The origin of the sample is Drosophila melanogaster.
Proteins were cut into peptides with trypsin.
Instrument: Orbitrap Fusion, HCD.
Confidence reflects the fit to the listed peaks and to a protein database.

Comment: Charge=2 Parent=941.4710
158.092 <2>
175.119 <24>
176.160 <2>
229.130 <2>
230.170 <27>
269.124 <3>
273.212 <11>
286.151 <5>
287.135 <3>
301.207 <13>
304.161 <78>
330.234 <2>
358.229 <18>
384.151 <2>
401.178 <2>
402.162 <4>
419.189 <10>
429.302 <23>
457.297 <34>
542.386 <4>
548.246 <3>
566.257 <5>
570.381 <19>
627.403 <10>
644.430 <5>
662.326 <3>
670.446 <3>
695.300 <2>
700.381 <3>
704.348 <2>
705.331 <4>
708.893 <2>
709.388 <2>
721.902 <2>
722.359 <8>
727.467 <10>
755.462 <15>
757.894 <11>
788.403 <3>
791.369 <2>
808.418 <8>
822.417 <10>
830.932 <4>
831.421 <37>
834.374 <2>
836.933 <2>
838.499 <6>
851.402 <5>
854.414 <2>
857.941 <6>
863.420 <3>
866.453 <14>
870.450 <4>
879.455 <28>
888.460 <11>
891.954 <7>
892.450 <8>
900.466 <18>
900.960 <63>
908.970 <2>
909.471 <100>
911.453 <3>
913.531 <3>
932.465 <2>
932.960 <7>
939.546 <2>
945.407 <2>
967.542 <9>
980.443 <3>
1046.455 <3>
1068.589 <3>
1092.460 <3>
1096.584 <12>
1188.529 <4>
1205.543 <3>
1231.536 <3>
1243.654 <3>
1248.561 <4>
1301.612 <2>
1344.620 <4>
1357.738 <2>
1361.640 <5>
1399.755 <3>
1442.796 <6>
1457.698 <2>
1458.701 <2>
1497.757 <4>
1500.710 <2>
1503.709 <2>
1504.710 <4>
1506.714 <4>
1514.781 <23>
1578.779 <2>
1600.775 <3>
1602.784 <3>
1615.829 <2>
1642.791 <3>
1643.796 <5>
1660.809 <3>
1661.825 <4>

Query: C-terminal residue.
Arginine, R.

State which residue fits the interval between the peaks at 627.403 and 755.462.
gap=128.059; residue=glutamine (Q); residue mass=128.059

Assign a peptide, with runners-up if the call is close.
(+229.16)-AGVLGQM(+15.99)EEFRDER
Estimated confidence: confident, 99%

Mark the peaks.
158.092 -> y1-NH3 | 175.119 -> y1 | 230.170 -> tag ion | 273.212 -> a1 | 286.151 -> y2-H2O | 287.135 -> y2-NH3 | 301.207 -> b1 | 304.161 -> y2 | 330.234 -> a2 | 358.229 -> b2 | 401.178 -> y3-H2O | 402.162 -> y3-NH3 | 419.189 -> y3 | 429.302 -> a3 | 457.297 -> b3 | 542.386 -> a4 | 548.246 -> internal EFRD | 570.381 -> b4 | 627.403 -> b5 | 704.348 -> y5-H2O | 705.331 -> y5-NH3 | 722.359 -> y5 | 727.467 -> a6 | 755.462 -> b6 | 791.369 -> y13 2+ | 834.374 -> y6-NH3 | 838.499 -> b7-CH4SO | 851.402 -> y6 | 854.414 -> b13 2+ | 909.471 -> precursor-CH4SO 2+ | 932.465 -> precursor-H2O 2+ | 932.960 -> precursor-NH3 2+ | 967.542 -> b8-CH4SO | 980.443 -> y7 | 1096.584 -> b9-CH4SO | 1243.654 -> b10-CH4SO | 1248.561 -> y10-CH4SO | 1361.640 -> y11-CH4SO | 1399.755 -> b11-CH4SO | 1506.714 -> y12-H2O | 1514.781 -> b12-CH4SO | 1578.779 -> b12

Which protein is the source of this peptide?
Myosin heavy chain, muscle (Mhc, P05661), residues 766 to 779 (shared; other genes: 2).

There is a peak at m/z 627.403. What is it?
The identity of the m/z 627.403 peak is b5: the first 5 residues (AGVLG), charge 1+.

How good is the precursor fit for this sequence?
The m/z should be 941.4700 in theory, so the error is +1.1 ppm.

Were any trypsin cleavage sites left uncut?
n = 1; after R11.